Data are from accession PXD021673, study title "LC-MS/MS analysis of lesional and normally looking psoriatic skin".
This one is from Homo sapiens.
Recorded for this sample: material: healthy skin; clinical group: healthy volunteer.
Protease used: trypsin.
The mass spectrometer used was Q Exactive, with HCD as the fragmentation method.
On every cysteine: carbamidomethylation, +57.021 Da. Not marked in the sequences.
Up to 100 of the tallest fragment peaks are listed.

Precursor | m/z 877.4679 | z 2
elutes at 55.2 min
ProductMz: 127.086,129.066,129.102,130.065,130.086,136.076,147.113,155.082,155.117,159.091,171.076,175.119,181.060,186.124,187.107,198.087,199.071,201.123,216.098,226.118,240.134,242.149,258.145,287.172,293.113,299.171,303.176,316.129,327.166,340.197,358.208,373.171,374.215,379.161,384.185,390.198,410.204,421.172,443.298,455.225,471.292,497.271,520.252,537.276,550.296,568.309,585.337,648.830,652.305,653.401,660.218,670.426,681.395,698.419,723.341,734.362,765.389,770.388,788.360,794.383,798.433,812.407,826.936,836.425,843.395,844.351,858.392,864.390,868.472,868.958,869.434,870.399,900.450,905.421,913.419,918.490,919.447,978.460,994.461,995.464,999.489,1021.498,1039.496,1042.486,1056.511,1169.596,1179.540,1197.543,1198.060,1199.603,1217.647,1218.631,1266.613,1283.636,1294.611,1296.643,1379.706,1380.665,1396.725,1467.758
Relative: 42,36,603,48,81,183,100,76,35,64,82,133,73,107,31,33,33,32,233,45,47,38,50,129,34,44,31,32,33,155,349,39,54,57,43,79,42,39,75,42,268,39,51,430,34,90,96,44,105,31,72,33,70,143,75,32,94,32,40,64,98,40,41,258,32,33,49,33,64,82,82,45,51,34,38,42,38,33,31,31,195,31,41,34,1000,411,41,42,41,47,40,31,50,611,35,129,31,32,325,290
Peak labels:
175.119: y1
303.176: y2
374.215: y3
537.276: y4
652.305: y5
765.389: y6
836.425: y7
999.489: y8
1056.511: y9
1169.596: y10
1283.636: y11
1396.725: y12
1467.758: y13
798.433: y14^2
826.936: y15^2
287.172: b3
358.208: b4
471.292: b5
585.337: b6
698.419: b7
1217.647: b12
520.252: y4-17
1266.613: y11-17
1379.706: y12-17
340.197: b4-18
568.309: b6-17
681.395: b7-17
443.298: a5
670.426: a7
868.958: prec-17^2
186.124: internal GK
299.171: internal ALN
136.076: Y immonium
Peptide: TGKALNLGYALDYAQR
How sure: firm
Alternative assignments: n/a
Elemental formula: C78H124N22O24
Share of listed intensity explained: 61%
Measured neutral mass: 1752.921 Da
Order not fixed by the main ion series: none